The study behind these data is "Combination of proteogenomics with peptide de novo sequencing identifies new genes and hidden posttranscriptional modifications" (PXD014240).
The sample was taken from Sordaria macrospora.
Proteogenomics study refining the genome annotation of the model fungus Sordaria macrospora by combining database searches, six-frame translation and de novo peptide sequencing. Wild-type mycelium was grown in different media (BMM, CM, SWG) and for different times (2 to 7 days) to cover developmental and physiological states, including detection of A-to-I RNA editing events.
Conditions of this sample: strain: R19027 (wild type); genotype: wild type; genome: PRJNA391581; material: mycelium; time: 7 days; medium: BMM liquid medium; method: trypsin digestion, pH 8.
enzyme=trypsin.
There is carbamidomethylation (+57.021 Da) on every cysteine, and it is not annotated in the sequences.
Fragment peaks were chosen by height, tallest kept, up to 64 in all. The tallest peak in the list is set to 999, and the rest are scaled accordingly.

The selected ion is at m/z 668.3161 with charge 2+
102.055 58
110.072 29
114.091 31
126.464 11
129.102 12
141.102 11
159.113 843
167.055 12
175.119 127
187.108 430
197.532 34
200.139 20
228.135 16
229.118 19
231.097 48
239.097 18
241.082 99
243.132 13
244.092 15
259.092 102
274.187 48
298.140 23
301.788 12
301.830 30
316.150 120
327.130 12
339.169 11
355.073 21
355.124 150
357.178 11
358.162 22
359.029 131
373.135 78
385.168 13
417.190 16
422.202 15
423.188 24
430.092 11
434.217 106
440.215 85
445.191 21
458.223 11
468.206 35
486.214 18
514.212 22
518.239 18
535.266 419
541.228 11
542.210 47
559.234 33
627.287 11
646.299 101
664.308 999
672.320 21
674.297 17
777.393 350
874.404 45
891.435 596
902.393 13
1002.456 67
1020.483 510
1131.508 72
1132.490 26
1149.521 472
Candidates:
  SVEENIETCVR	99%
Modifications: only the fixed ones
Theoretical neutral mass: 1334.6136 Da
Precursor error: +3.0 ppm
Intensity explained: 90%
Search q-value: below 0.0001
Source protein: Fructose-bisphosphate aldolase (SMACR_08213, A0A8S8ZDL3)
Protein's organism: Sordaria macrospora
Measured neutral mass: 1334.618 Da
Ions assigned:
664.308	y5
159.113	a2
891.435	y7
1020.483	y8
1149.521	y9
187.108	b2
535.266	y4
777.393	y6
355.124	EEN-H2O internal
175.119	y1
316.150	b3
434.217	y3
259.092	EE internal
646.299	y5-H2O
241.082	EE-H2O internal
373.135	EEN internal
1131.508	y9-H2O
102.055	imm. E
274.187	y2
231.097	ET internal
542.210	b5-NH3
874.404	y7-NH3
559.234	b5
1132.490	y9-NH3
298.140	b3-H2O
358.162	VEE internal
445.191	b4
672.320	b6
200.139	NI-CO internal
229.118	VE internal
518.239	y4-NH3
228.135	NI internal
417.190	y3-NH3
244.092	EN internal
243.132	IE internal
357.178	ENI internal
339.169	ENI-H2O internal
541.228	b5-H2O
458.223	NIET internal